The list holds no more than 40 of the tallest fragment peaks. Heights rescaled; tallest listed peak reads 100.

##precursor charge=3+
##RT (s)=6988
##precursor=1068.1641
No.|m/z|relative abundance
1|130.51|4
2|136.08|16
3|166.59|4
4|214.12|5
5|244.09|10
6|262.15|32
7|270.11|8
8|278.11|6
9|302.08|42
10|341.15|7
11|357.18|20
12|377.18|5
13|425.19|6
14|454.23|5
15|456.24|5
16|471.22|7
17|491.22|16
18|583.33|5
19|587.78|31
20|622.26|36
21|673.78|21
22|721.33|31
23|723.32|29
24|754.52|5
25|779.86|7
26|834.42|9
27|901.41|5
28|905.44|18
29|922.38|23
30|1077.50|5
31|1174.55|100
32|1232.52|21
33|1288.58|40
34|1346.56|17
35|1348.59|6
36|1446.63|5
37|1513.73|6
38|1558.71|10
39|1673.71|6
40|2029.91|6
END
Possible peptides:
* SGEYRDDVFYNVIDQLNPGDALVMNDSR (0.99)
Mods: none
Molecular formula: C137H208N38O49S
Explained intensity: 84%
Organism: Liquorilactobacillus hordei
Measured neutral mass: 3201.470 Da
Assignments:
136.08	imm(Y)
214.12	NV internal
244.09	DQ internal
262.15	y(2)
270.11	PGD internal
278.11	YN internal
341.15	PGDA internal
357.18	IDQ internal
377.18	y(3)
454.23	PGDAL internal
471.22	DQLN internal
491.22	y(4)
587.78	y(11)++
622.26	y(5)
673.78	b(11)++
721.33	y(6)
723.32	b(12)++
779.86	b(13)++
834.42	y(7)
901.41	b(15)++
905.44	y(8)
922.38	b(8)
1077.50	y(10)
1174.55	y(11)
1232.52	b(10)
1288.58	y(12)
1346.56	b(11)
1558.71	b(13)

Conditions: Sample conditions: organism: Liquorilactobacillus hordei; strain: TMW 1.1822; material: whole culture cells; treatment: none (single culture); time: 10 hour; medium: water kefir medium. The proteins underwent trypsin digestion. The peptide ions were fragmented by HCD; the mass spectrometer was Q Exactive HF.